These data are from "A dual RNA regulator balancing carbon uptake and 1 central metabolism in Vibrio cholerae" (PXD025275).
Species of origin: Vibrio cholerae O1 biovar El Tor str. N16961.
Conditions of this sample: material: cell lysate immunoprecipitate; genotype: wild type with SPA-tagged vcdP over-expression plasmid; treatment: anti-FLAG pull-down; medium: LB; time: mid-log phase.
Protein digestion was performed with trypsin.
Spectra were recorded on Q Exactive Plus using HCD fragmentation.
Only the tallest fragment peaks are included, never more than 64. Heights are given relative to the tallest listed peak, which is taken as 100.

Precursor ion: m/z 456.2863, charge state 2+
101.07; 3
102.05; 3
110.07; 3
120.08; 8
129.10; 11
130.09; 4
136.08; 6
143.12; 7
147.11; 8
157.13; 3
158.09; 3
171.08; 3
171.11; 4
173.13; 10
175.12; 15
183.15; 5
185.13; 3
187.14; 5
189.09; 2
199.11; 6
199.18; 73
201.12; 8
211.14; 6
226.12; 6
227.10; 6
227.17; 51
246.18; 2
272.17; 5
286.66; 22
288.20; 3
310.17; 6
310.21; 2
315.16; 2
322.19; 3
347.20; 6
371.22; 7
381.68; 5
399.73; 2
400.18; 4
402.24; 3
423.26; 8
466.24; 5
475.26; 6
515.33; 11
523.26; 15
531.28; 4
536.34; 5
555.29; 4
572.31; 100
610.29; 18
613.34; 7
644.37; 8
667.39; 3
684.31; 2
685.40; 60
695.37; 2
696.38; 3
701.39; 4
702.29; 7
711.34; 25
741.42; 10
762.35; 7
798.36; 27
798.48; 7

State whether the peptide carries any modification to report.
No modifications to list.

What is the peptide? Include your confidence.
1) IILPQATR (prob. 0.99)

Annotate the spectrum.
{"y5": 572.31, "a2": 199.18, "y6": 685.40, "b2": 227.17, "y5^2+": 286.66, "y1": 175.12, "y7": 798.48, "y4": 475.26, "PQ internal": 226.12, "LP internal": 211.14, "y3": 347.20, "LP-CO internal": 183.15, "y5-NH3": 555.29, "imm Q": 101.07, "y6-H2O": 667.39, "y1-NH3": 158.09}

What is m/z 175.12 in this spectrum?
Ion: y1. m/z: 175.12. Corresponds to the last residue (R), charge 1+.